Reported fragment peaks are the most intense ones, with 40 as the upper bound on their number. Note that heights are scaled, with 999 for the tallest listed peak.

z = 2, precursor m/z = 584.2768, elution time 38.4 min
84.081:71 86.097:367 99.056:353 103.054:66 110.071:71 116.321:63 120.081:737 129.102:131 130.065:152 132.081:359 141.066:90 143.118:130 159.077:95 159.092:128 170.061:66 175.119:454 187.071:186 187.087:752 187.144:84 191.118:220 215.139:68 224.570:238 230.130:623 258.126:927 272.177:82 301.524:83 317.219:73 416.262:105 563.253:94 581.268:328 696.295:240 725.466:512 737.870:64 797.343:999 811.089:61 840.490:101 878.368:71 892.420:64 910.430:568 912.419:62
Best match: AWITDQYDR (prob. 0.99)
Mods: none
Molecular formula: C52H74N14O17
Explained intensity: 50%
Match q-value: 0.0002
Protein: Phosphoribosylformylglycinamidine synthase subunit PurL (purL, A0ABY6I7X6)
Protein positions: 433-441
Organism: Streptomyces peucetius
Residues whose order the peaks leave open: A1-W2, Q6-D8
Assignments:
ion	m/z
y1	175.119
y4	581.268
y5	696.295
y6	797.343
y7	910.430
b2	258.126
y4-H2O	563.253
y7-H2O	892.420
a2	230.130
int IT-CO	187.144
int IT	215.139
Imm-L/I	86.097
Imm-W	159.092

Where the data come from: Source species: Streptomyces peucetius subsp. caesius. Proteins were subjected to digestion with trypsin. Note that the data were acquired on Q Exactive HF with HCD fragmentation.